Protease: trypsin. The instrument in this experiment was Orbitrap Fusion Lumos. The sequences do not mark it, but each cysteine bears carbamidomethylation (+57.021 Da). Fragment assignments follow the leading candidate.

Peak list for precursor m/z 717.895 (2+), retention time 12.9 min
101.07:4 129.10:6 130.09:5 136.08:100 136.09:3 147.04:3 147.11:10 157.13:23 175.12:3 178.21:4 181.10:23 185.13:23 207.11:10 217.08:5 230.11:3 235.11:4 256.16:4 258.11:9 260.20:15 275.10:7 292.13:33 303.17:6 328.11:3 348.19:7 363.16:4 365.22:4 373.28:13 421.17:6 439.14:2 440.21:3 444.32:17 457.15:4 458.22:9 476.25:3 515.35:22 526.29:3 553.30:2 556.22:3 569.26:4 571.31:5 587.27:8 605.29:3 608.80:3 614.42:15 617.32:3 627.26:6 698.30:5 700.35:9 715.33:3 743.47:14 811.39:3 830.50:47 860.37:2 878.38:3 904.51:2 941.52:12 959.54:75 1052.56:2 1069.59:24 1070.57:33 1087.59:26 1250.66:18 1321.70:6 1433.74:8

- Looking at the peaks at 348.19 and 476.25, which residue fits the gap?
  The residue mass of glutamine (Q) is 128.06, which matches the gap of 128.06.

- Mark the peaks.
  Imm-Q (101.07), y1-H2O+ (129.10), y1-NH3+ (130.09), Imm-Y (136.08), y1+ (147.11), a2+ (157.13), b2+ (185.13), int AY-CO (207.11), int ES (217.08), int QE-CO (230.11), int AY (235.11), int AAL (256.16), int QE (258.11), y2+ (260.20), int YQ (292.13), b3+ (348.19), int AYQ (363.16), y3+ (373.28), int YQE (421.17), y4+ (444.32), b4+ (476.25), y5+ (515.35), b5+ (605.29), y6+ (614.42), y11-NH3++ (617.32), y7+ (743.47), y8+ (830.50), y9-H2O+ (941.52), y9+ (959.54), y10-H2O+ (1069.59), y10-NH3+ (1070.57), y10+ (1087.59), y11+ (1250.66), y12+ (1321.70)

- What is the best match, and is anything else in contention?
  LAYQESEVAALLK [99%]